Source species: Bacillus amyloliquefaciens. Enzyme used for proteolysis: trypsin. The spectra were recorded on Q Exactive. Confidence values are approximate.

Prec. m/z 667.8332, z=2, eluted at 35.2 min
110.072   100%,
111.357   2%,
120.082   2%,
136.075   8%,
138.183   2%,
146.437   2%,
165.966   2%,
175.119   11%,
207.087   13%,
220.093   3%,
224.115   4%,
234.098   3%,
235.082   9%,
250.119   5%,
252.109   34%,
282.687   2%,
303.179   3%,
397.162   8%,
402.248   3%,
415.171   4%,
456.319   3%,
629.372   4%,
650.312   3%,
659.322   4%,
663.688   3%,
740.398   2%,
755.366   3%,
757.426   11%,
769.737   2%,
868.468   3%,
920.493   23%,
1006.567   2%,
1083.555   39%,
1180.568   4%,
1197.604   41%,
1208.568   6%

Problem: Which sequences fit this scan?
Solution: HNYYQNIVQR
Assignment confidence: 0.99
Other possibilities: none in contention

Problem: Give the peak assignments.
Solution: 175.119 -> y(1); 303.179 -> y(2); 402.248 -> y(3); 629.372 -> y(5); 757.426 -> y(6); 920.493 -> y(7); 1083.555 -> y(8); 1197.604 -> y(9); 252.109 -> b(2); 415.171 -> b(3); 740.398 -> y(6)-NH3; 1180.568 -> y(9)-NH3; 234.098 -> b(2)-H2O; 235.082 -> b(2)-NH3; 397.162 -> b(3)-H2O; 224.115 -> a(2); 659.322 -> p-NH3(2+); 110.072 -> imm(H); 136.075 -> imm(Y)

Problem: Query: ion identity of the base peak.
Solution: mz=110.072; ion=imm(H); description=the immonium ion of histidine